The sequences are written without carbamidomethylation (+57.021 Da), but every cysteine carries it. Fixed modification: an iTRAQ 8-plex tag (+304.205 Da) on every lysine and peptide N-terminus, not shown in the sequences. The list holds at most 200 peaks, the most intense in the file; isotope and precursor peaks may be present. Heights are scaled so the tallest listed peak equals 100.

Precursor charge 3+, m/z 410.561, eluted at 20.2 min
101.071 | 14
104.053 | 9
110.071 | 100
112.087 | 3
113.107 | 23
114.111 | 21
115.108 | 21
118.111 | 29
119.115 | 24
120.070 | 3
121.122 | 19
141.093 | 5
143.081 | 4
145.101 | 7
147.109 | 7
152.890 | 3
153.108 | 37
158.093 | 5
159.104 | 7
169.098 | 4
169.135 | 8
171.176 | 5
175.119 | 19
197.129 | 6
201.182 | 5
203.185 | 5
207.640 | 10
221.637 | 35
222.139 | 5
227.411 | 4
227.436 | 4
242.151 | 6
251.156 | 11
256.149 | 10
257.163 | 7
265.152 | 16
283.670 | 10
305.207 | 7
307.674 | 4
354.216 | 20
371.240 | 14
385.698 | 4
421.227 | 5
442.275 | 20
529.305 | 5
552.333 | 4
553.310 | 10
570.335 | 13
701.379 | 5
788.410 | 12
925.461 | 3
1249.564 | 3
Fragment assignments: y1+ +R (175.119), y3+ +PV (371.240), y5+ +QA (570.335), y6+ +M (701.379), b1+ +H (442.275), b1++ (221.637), b2+ +S (529.305), b2++ (265.152), b4+ +MQ (788.410), y1-NH3+ (158.093), y2-NH3+ (257.163), y3-NH3+ (354.216), y5-NH3+ (553.310), b2-H2O++ (256.149), b4-H2O++ (385.698), b5-H2O++ (421.227), internal-AP (169.098), internal-PV-CO (169.135), internal-PV (197.129), imm Q (101.071), imm M (104.053), imm H (110.071), imm R-NH3 (112.087), reporter ion (113.107), reporter ion (114.111), reporter ion (115.108), reporter ion (118.111), reporter ion (119.115), reporter ion (121.122), b1++ 13C (222.139)
Interpretation: HSMQAPVR
Confidence: secure
Chemical formula: C45[13C]7H88N17[15N]O14S | Theoretical neutral mass: 1228.6653 Da | Backbone bonds with an ion: 6 of 7 | Protein's organism: Capra hircus | Stretches of unproven order: P6-V7

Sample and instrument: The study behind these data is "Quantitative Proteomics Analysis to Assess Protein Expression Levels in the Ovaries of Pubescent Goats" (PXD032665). The sample was sourced from Capra hircus. Experimental condition: strain: Anhui white goat; material: ovary; itraq mix: prepubertal and pubertal ovaries. Protease used: trypsin. These spectra were measured on Q Exactive HF.